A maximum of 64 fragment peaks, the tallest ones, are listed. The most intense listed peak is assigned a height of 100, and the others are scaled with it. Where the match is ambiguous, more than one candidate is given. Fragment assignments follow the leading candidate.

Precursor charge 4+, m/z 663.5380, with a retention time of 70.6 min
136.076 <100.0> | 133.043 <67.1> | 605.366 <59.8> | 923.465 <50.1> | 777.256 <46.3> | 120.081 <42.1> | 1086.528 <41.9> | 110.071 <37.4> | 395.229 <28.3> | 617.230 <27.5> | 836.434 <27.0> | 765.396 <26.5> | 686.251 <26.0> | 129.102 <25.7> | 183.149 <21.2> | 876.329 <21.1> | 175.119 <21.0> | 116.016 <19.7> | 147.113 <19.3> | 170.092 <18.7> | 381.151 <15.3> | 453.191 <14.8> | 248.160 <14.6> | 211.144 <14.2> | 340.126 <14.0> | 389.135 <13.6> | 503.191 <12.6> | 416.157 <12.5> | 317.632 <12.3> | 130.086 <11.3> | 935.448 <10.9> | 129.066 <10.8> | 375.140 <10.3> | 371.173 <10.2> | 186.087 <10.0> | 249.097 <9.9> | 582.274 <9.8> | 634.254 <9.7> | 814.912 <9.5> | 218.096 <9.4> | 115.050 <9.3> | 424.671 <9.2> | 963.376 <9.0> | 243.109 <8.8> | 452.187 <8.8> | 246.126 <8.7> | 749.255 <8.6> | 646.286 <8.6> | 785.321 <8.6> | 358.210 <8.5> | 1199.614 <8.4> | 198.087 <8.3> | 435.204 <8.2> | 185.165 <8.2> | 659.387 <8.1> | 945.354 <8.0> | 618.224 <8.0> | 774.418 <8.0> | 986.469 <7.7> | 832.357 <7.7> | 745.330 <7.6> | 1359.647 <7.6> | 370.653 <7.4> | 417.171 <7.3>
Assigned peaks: 147.113 = y1 +K, 248.160 = y2 +T, 395.229 = y3 +F, 605.366 = y5 +PI, 765.396 = y6 +C[Carbamidomethyl], 836.434 = y7 +A, 923.465 = y8 +S, 1086.528 = y9 +Y, 1199.614 = y10 +L, 1359.647 = y11 +C[Carbamidomethyl], 340.126 = b3 +SDH, 503.191 = b4 +Y, 617.230 = b5 +N, 777.256 = b6 +C[Carbamidomethyl], 389.135 = b6 2+, 876.329 = b7 +V, 129.102 = y1-H2O, 130.086 = y1-NH3, 945.354 = b8-H2O, 115.050 = internal-GG, 183.149 = internal-PI-CO, 186.087 = internal-GQ, 211.144 = internal-PI, 243.109 = internal-GGQ, 358.210 = internal-PIF, 371.173 = internal-C[Carbamidomethyl]PI, 416.157 = internal-DHY, 110.071 = imm H, 120.081 = imm F, 133.043 = imm C(cam), 136.076 = imm Y
Potential peptides:
* SDHYNC[Carbamidomethyl]VSSGGQC[Carbamidomethyl]LYSAC[Carbamidomethyl]PIFTK, 99%
PTMs: carbamidomethylation on C6, carbamidomethylation on C13 and carbamidomethylation on C18
Theoretical neutral mass: 2650.1250 Da
Mass error: -0.8 ppm
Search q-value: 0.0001
Protein: Beta-defensin 1 (DEFB1, P60022)
Protein positions: 32-54
Organism: Homo sapiens
Neutral mass: 2650.123 Da
Order taken from the database: S1-H3, S8-Q12, P19-I20

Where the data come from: Taxon: Homo sapiens. Immunoprecipitation with anti-THP+EHP antibody; urea denaturation, TCEP reduction, chloroacetamide alkylation, PNGase F deglycosylation, trypsin/LysC or chymotrypsin digestion, C18 cleanup; Orbitrap Fusion Lumos (CID or EThcD) or Exploris 480 with FAIMS. Recorded for this sample: material: urine; method: Orbitrap Exploris 480, FAIMS 3 compensation voltages, 180 min gradient. The protease used was trypsin. Fragmentation by HCD.